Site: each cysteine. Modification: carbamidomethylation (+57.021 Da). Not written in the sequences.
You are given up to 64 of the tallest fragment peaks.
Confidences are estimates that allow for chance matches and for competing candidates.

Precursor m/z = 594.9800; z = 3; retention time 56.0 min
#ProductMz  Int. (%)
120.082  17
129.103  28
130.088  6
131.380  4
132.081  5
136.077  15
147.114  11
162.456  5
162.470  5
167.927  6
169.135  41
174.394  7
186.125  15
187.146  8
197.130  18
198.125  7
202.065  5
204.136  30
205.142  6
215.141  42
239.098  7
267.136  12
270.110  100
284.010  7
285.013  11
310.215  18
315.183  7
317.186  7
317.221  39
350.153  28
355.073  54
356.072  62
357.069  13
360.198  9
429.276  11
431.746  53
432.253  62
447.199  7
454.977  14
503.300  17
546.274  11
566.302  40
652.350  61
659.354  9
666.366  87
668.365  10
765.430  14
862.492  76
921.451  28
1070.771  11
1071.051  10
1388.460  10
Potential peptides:
#1 GKFVGYPGDPVYWLGK: highly likely
Modifications: none
Cleavages seen: 9 of 15
Protein match: Anoctamin-6 (ANO6, Q4KMQ2)
Order taken from the database: G1-K2, F3-Y6, P7-D9
Labelled peaks:
147.114	y1+
204.136	y2+
317.221	y3+
503.300	y4+
666.366	y5+
765.430	y6+
862.492	y7+
431.746	y7++
566.302	y10++
186.125	b2+
652.350	b6+
921.451	b9+
129.103	y1-H2O+
130.088	y1-NH3+
315.183	b3-H2O+
169.135	int. PV-CO
197.130	int. PV
270.110	int. PGD
350.153	int. YW
546.274	int. PVYW
120.082	Imm-F
136.077	Imm-Y

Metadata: The biological source of the sample is Homo sapiens. Proteins were proteolysed with trypsin. Fragmented by HCD.